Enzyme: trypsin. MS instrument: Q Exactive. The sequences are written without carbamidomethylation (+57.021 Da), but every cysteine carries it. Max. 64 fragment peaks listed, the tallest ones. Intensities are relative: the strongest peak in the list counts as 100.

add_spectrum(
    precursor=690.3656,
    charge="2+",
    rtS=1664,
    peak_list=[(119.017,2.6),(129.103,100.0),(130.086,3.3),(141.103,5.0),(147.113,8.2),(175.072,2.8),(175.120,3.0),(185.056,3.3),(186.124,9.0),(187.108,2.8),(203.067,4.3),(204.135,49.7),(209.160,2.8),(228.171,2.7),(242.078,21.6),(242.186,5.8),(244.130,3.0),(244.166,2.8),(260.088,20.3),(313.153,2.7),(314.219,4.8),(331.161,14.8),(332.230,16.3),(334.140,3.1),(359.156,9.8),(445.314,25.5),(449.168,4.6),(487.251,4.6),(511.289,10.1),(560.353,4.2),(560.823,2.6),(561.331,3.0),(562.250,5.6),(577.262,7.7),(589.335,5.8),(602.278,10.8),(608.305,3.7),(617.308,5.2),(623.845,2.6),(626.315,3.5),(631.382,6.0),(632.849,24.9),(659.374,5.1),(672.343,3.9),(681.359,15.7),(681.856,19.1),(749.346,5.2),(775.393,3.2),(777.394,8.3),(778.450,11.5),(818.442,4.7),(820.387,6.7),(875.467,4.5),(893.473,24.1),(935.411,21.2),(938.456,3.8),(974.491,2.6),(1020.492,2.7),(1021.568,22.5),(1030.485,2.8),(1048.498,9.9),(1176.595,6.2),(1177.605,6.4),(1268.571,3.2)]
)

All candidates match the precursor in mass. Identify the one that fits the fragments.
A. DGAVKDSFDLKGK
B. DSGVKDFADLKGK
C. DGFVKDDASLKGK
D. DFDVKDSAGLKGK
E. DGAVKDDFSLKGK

B
b and y ions that find a matching peak: 10 for A, 23 for B, 9 for C, 9 for D and 9 for E.

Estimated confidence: very high
Marked peaks: {"129.103": "y1-H2O", "130.086": "y1-NH3", "147.113": "y1", "175.072": "a2", "185.056": "b2-H2O", "186.124": "y2-H2O", "187.108": "y2-NH3", "203.067": "b2", "204.135": "y2", "228.171": "int. VK", "242.078": "b3-H2O", "242.186": "int. LK", "244.130": "int. KD", "260.088": "b3", "314.219": "y3-H2O", "331.161": "a4", "332.230": "y3", "334.140": "int. DFA", "359.156": "b4", "445.314": "y4", "449.168": "int. DFAD", "487.251": "b5", "511.289": "y9^2+", "560.823": "y10^2+", "589.335": "y11^2+", "602.278": "b6", "608.305": "b12-H2O^2+", "617.308": "b12^2+", "623.845": "y12-H2O^2+", "631.382": "y6", "632.849": "y12^2+", "681.359": "parent-H2O^2+", "681.856": "parent-NH3^2+", "749.346": "b7", "778.450": "y7", "820.387": "b8", "875.467": "y8-H2O", "893.473": "y8", "935.411": "b9", "1021.568": "y9", "1030.485": "b10-H2O", "1048.498": "b10", "1176.595": "b11", "1177.605": "b11 isotope"}